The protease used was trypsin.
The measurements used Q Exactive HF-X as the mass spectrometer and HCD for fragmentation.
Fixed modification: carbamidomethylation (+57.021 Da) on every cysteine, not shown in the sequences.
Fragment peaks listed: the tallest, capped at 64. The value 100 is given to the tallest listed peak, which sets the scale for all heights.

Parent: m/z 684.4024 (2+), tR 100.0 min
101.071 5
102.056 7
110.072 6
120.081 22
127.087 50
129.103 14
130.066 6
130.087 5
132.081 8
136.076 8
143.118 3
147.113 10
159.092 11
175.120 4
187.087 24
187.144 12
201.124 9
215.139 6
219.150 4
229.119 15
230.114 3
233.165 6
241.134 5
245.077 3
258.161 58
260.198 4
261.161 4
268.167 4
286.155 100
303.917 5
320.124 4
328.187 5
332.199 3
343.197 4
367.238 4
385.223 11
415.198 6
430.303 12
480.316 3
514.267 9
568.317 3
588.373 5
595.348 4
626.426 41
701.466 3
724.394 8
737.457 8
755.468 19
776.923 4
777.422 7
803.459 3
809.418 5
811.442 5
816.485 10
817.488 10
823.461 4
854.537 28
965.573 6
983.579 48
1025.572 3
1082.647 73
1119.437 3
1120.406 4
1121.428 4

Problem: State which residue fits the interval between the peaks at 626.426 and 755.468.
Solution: Observed 129.042, residue mass 129.043, matched to glutamate (E).

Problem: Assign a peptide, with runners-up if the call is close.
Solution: VWVEVEPVGLLK
P(correct): 99%

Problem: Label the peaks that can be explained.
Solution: [(147.113, "y1"), (260.198, "y2"), (430.303, "y4"), (626.426, "y6"), (755.468, "y7"), (854.537, "y8"), (983.579, "y9"), (1082.647, "y10"), (286.155, "b2"), (385.223, "b3"), (514.267, "b4"), (129.103, "y1-H2O"), (130.087, "y1-NH3"), (737.457, "y7-H2O"), (965.573, "y9-H2O"), (258.161, "a2"), (201.124, "internal VE-CO"), (229.119, "internal VE"), (328.187, "internal VEV"), (367.238, "internal PVGL"), (415.198, "internal WVE"), (480.316, "internal PVGLL"), (102.056, "imm E"), (159.092, "imm W")]

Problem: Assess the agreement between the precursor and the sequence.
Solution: We calculate m/z 684.4003, so the error is +3.1 ppm.

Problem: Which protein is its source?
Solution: Cell surface glycoprotein MUC18 (Mcam, Q8R2Y2), residues 254 to 265.

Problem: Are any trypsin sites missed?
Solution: It has none.